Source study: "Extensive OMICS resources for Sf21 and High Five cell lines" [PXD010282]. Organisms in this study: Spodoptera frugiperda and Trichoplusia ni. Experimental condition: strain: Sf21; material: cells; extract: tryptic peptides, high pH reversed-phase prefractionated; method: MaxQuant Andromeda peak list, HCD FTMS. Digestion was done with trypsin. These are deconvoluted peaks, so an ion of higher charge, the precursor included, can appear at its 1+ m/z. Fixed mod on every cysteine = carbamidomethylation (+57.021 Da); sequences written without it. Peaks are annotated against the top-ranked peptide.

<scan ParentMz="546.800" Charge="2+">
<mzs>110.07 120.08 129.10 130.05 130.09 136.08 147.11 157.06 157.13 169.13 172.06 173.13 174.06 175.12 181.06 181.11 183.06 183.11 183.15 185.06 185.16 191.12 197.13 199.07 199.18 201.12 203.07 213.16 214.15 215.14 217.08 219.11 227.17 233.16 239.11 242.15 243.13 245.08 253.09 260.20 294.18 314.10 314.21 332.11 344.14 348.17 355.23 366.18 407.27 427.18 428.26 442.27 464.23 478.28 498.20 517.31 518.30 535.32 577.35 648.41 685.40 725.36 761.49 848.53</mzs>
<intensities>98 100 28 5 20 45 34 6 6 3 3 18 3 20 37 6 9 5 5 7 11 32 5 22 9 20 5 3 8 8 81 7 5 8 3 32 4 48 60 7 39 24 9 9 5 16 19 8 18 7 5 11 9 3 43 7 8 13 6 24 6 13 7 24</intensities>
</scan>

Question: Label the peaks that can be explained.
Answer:
m/z 120.08: immonium F
m/z 129.10: y1-H2O
m/z 130.09: y1-NH3
m/z 147.11: y1
m/z 217.08: a2
m/z 245.08: b2
m/z 294.18: y2
m/z 314.10: b3-H2O
m/z 314.21: internal SLI
m/z 332.11: b3
m/z 355.23: internal LIQ
m/z 407.27: y3
m/z 427.18: b4-H2O
m/z 442.27: internal SLIQ
m/z 517.31: y4-H2O
m/z 518.30: y4-NH3
m/z 535.32: y4
m/z 648.41: y5
m/z 761.49: y6
m/z 848.53: y7

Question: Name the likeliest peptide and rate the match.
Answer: DESLIQIFK
Confidence: almost certain

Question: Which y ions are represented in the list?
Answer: y1, y2, y3, y4, y5, y6 and y7.

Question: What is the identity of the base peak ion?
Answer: The peak at m/z 120.08 is assigned to immonium F, which represents the immonium ion of phenylalanine.